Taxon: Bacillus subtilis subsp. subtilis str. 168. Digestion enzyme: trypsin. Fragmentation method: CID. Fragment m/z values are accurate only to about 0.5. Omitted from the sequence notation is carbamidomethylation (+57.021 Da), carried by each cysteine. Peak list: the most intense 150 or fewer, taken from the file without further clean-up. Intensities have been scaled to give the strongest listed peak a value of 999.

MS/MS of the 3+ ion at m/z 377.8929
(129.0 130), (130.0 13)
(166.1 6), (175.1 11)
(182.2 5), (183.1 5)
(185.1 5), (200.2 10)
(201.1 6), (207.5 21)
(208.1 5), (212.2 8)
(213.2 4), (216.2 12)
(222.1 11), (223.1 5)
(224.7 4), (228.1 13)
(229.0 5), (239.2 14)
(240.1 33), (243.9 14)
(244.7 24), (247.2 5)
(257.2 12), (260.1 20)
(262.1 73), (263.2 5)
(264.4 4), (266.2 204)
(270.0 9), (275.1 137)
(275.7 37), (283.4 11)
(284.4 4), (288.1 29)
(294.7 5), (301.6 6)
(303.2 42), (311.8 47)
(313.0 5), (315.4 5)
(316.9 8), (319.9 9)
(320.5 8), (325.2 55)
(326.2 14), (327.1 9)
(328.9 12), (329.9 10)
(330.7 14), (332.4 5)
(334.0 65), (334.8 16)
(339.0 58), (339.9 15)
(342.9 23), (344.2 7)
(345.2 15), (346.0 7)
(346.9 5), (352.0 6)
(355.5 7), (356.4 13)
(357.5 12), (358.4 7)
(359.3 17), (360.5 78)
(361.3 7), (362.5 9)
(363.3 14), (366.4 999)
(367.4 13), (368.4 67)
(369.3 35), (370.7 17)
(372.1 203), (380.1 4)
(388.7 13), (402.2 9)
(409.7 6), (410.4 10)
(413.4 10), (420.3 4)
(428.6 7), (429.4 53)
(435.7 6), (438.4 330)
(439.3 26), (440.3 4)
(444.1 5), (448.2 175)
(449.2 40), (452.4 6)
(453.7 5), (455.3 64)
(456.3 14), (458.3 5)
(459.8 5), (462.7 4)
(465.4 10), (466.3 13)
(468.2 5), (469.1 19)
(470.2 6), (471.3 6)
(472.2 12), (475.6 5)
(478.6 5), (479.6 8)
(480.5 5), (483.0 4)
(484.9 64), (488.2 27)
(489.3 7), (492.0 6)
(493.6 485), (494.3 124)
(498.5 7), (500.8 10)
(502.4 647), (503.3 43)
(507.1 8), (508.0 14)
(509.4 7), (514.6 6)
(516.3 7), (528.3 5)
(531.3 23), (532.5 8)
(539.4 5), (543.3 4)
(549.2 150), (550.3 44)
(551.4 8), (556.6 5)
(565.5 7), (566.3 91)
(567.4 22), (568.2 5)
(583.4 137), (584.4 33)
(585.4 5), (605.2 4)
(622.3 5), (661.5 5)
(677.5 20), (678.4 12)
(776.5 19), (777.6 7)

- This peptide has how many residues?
  Its length is 9 residues.

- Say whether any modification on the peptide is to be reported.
  Negative.

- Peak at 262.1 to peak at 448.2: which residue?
  Here the gap is 186.1, a match for tryptophan (W) with its residue mass of 186.1.

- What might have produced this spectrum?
  KQVVKTWSR
P(correct): 0.99

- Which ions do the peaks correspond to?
  - 129.0: b2++
- 262.1: y2+
- 266.2: y4-H2O++
- 275.1: y4++
- 342.9: b6++
- 372.1: parent-H2O+++
- 438.4: y7++
- 448.2: y3+
- 449.2: y3+ iso1
- 455.3: b4+
- 456.3: b4+ iso1
- 502.4: y8++
- 549.2: y4+
- 550.3: y4+ iso1
- 566.3: b5-NH3+
- 567.4: b5-NH3+ iso1
- 583.4: b5+
- 584.4: b5+ iso1
- 677.5: y5+